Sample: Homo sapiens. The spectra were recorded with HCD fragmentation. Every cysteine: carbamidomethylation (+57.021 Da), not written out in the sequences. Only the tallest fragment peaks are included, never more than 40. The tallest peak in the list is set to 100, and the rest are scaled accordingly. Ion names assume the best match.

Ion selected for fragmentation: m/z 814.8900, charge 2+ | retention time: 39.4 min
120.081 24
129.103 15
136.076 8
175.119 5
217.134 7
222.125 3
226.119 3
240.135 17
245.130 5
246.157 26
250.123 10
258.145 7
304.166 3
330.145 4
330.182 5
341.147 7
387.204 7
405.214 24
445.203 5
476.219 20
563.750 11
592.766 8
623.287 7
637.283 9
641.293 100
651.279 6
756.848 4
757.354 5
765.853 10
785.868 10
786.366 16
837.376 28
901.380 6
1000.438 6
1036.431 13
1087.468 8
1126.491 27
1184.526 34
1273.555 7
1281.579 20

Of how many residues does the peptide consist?
Number of residues: 14.

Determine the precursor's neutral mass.
1627.765 Da, calculated as (m/z − 1.00728) × 2.

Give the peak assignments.
641.293 = y11 2+ | 1184.526 = y10 | 837.376 = y7 | 246.157 = y2 | 120.081 = imm(F) | 1281.579 = y11 | 136.076 = imm(Y) | 1087.468 = y9 | 592.766 = y10 2+ | 217.134 = int. FP-CO | 1000.438 = y8 | 330.182 = b3-H2O | 245.130 = int. FP | 175.119 = y1

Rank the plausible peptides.
ISFPPSYPYSEDAR
How sure: 90%

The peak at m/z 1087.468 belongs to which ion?
The peak at m/z 1087.468 is y9: the last 9 residues (SYPYSEDAR), charge 1+.

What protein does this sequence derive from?
Inositol polyphosphate-5-phosphatase A (INPP5A, Q14642), residues 321 to 334.

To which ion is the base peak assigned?
m/z 641.293 is y11 2+: the last 11 residues (PPSYPYSEDAR), charge 2+.

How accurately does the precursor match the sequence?
The calculated m/z equals 814.8832; accordingly, the error equals +8.4 ppm.